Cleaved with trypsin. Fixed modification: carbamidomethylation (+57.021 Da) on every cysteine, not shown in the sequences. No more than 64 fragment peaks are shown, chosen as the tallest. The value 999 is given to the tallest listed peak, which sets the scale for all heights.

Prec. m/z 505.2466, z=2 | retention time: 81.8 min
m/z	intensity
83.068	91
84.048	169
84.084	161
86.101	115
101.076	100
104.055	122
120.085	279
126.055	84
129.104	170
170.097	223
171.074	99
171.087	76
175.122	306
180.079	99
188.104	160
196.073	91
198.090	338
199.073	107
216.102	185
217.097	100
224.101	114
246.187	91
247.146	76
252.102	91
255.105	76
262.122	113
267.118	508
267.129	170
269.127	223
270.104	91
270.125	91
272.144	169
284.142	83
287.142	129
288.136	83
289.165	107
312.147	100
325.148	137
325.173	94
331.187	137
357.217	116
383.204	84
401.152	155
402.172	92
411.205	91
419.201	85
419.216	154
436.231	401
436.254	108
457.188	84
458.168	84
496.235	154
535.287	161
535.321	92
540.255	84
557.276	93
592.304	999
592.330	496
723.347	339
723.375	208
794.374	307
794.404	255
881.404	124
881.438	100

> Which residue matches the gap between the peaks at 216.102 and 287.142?
Observed difference: 71.040. Matching residue: alanine (A). Residue mass: 71.037.

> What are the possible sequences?
QSAMGVFNR - 0.99

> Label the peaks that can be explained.
84.048 = imm(Q-NH3); 101.076 = a1; 104.055 = imm(M); 120.085 = imm(F); 175.122 = y1; 188.104 = a2; 198.090 = b2-H2O; 199.073 = b2-NH3; 216.102 = b2; 247.146 = int(VF); 262.122 = int(FN); 269.127 = b3-H2O; 270.104 = b3-NH3; 270.125 = b3-H2O 13C; 272.144 = y2-NH3; 287.142 = b3; 288.136 = int(MGV); 289.165 = y2; 401.152 = b4-NH3; 419.201 = y3-NH3; 436.231 = y3; 457.188 = b5-H2O; 458.168 = b5-NH3; 496.235 = precursor-H2O^2; 535.287 = y4; 592.330 = y5; 723.347 = y6; 794.404 = y7; 881.438 = y8

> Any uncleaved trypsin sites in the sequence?
No, none.

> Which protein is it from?
FAD-binding protein (AA977_02390, A0A1A9HC67, Helicobacter pylori), residues 221 to 229; it is shared, with other genes numbering 1.

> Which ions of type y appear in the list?
y1, y2, y3, y4, y5, y6, y7 and y8.